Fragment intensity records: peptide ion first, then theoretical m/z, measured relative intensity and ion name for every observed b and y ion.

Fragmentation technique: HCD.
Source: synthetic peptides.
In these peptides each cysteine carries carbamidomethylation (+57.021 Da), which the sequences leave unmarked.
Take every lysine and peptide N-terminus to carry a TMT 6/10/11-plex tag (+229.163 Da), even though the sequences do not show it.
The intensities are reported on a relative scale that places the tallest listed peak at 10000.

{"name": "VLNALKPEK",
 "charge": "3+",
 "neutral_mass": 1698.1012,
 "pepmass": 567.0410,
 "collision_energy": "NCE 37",
 "ions": [[1257.793, 200, "y7"], [1143.750, 200, "y6"], [1097.745, 300, "b6"], [1072.713, 200, "y5"], [959.629, 700, "y4"], [740.487, 1600, "b5"], [685.942, 4099, "y8(2+)"], [662.424, 900, "b8(2+)"], [629.400, 2200, "y7(2+)"], [627.403, 2100, "b4"], [602.371, 10000, "y3"], [572.379, 1400, "y6(2+)"], [556.366, 1899, "b3"], [549.376, 6001, "b6(2+)"], [536.860, 1000, "y5(2+)"], [505.318, 400, "y2"], [480.318, 1500, "y4(2+)"], [442.323, 1899, "b2"], [376.276, 2900, "y1"], [329.239, 3401, "b1"], [301.689, 200, "y3(2+)"]]}

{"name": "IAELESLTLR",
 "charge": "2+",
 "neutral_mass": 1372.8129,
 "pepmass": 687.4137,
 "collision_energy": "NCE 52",
 "ions": [[1031.573, 200, "y9"], [872.493, 1100, "b6"], [831.493, 400, "y7"], [785.461, 3501, "b5"], [718.409, 100, "y6"], [656.418, 3501, "b4"], [589.367, 1200, "y5"], [543.334, 10000, "b3"], [502.335, 400, "y4"], [414.291, 3899, "b2"], [389.251, 500, "y3"], [343.254, 4900, "b1"], [288.203, 1200, "y2"], [175.119, 8198, "y1"]]}

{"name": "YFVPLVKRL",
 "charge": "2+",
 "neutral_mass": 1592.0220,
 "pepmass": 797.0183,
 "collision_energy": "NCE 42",
 "ions": [[1200.803, 1700, "y8"], [1053.735, 1300, "y7"], [954.666, 4700, "y6"], [948.576, 500, "b6"], [857.613, 300, "y5"], [849.507, 900, "b5"], [744.529, 500, "y4"], [736.423, 300, "b4"], [653.420, 200, "b7(2+)"], [645.461, 500, "y3"], [639.370, 4800, "b3"], [540.302, 10000, "b2"], [477.837, 500, "y6(2+)"], [393.234, 9399, "b1"], [288.203, 400, "y2"], [132.102, 100, "y1"]]}

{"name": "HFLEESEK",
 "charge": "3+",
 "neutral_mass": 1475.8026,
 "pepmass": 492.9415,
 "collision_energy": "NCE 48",
 "ions": [[850.436, 100, "y5"], [756.424, 200, "b4"], [721.393, 200, "y4"], [627.382, 500, "b3"], [592.350, 1000, "y3"], [514.298, 3401, "b2"], [505.318, 900, "y2"], [376.276, 3101, "y1"], [367.229, 10000, "b1"], [257.652, 300, "b2(2+)"], [184.118, 600, "b1(2+)"]]}

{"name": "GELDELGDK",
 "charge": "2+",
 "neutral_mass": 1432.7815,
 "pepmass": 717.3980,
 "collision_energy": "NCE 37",
 "ions": [[1147.604, 500, "y8"], [1058.520, 5400, "b8"], [1018.562, 1400, "y7"], [943.493, 1100, "b7"], [905.478, 1700, "y6"], [886.472, 2300, "b6"], [790.451, 3501, "y5"], [773.388, 5898, "b5"], [661.408, 2600, "y4"], [644.345, 9502, "b4"], [548.324, 3799, "y3"], [529.318, 1700, "b3"], [491.303, 1100, "y2"], [416.234, 5298, "b2"], [376.276, 10000, "y1"], [287.192, 1300, "b1"]]}

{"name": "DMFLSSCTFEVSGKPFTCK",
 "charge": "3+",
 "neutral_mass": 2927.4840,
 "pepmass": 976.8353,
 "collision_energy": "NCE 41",
 "ions": [[1447.644, 100, "b10"], [1171.532, 200, "b8"], [1070.485, 400, "b7"], [910.454, 600, "b6"], [881.475, 1700, "y5"], [823.422, 1400, "b5"], [784.422, 500, "y4"], [736.390, 2600, "b4"], [637.354, 1200, "y3"], [623.306, 5801, "b3"], [536.306, 1200, "y2"], [476.238, 5801, "b2"], [376.276, 1801, "y1"], [345.197, 10000, "b1"]]}